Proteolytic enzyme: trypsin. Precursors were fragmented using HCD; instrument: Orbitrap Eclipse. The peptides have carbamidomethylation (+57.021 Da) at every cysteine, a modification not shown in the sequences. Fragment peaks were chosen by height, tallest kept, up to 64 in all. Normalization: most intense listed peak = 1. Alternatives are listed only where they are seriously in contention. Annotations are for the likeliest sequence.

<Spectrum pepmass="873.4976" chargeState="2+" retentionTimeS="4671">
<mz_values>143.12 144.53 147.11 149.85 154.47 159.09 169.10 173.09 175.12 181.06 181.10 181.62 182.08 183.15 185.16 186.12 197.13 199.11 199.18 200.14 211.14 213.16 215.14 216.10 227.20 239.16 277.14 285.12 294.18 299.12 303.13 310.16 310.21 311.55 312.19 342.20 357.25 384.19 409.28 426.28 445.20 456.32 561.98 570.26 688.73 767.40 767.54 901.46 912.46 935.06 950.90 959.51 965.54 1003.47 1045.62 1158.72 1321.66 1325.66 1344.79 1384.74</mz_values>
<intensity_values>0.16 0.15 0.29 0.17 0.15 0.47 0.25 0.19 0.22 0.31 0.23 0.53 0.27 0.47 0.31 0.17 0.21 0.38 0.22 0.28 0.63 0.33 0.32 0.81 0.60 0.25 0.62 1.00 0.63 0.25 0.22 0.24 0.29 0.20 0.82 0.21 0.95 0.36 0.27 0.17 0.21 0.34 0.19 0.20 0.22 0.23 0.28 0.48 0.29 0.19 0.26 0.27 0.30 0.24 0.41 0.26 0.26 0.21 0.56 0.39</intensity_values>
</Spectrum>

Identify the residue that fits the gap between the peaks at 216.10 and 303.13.
The separation is 87.03, consistent with serine (S) at residue mass 87.03.

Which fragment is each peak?
147.11  y1
357.25  y3
456.32  y4
767.54  y7
1045.62  y9
1158.72  y10
1344.79  y11
216.10  b2
303.13  b3
285.12  b3-H2O
384.19  b4-H2O
570.26  b5-H2O
310.21  int VPL
409.28  int VVPL
159.09  immonium W

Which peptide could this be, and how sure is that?
SQSVWLDYLVVVPLK, confident

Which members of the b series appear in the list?
b2 and b3.

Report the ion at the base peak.
Assignment for m/z 285.12: b3-H2O, i.e. the first 3 residues (SQS), charge 1+ after loss of water.